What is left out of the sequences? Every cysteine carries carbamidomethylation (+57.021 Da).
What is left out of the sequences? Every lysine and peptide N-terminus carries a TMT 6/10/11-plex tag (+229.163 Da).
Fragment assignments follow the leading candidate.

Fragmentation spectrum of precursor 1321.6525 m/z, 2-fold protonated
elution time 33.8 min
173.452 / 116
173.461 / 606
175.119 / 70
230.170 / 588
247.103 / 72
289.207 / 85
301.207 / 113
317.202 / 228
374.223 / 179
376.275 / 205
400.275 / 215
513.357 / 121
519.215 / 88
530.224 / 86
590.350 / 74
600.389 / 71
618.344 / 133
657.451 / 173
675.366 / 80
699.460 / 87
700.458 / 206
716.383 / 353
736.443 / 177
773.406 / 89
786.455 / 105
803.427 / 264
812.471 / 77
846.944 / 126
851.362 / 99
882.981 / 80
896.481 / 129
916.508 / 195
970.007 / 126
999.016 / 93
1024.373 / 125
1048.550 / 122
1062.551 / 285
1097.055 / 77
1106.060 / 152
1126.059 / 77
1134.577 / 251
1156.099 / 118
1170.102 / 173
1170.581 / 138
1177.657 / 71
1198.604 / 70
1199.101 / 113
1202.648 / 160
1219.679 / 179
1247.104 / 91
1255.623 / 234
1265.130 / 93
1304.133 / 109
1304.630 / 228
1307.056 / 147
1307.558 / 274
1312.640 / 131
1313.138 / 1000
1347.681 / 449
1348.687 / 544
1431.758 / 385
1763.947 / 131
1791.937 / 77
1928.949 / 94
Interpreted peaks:
247.10	y2 +NN
519.22	y6
851.36	y9 +FGQ
317.20	b1 +S
374.22	b2 +G
618.34	b4 +PF
675.37	b5 +G
803.43	b6 +Q
916.51	b7 +I
1219.68	b9 +FR
1431.76	b11 +PD
716.38	b11++
773.41	b12++ +N
846.94	b13++ +F
1791.94	b14 +V
970.01	b15++ +F
1062.55	b17++ +GQ
1106.06	b18++ +S
1134.58	b19++ +G
1170.10	b20++ +A
1198.60	b21++ +G
1255.62	b22++ +N
1202.65	b9-NH3
1097.06	b18-H2O++
1126.06	b19-NH3++
1247.10	b22-NH3++
289.21	a1
590.35	a4
1763.95	a14
1312.64	precursor-H2O++
1313.14	precursor-NH3++
230.17	cleaved tag
1199.10	b21++ 13C
Suggested sequence: SGPFGQIFRPDNFVFGQSGAGNN
ID confidence: 0.99
Competing matches: none close
Theoretical neutral mass: 2641.2876 Da
Intensity explained: 55%
Backbone bonds with an ion: 18 of 22
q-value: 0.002
Peptide ends: one end was not made by the enzyme

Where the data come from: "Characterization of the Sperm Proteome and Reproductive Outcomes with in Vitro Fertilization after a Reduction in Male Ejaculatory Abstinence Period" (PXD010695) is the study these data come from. Species sampled: Homo sapiens. Sample details: material: sperm from semen; clinical group: normal. The digesting enzyme was trypsin. Fragmentation by HCD; spectra measured on Orbitrap Fusion.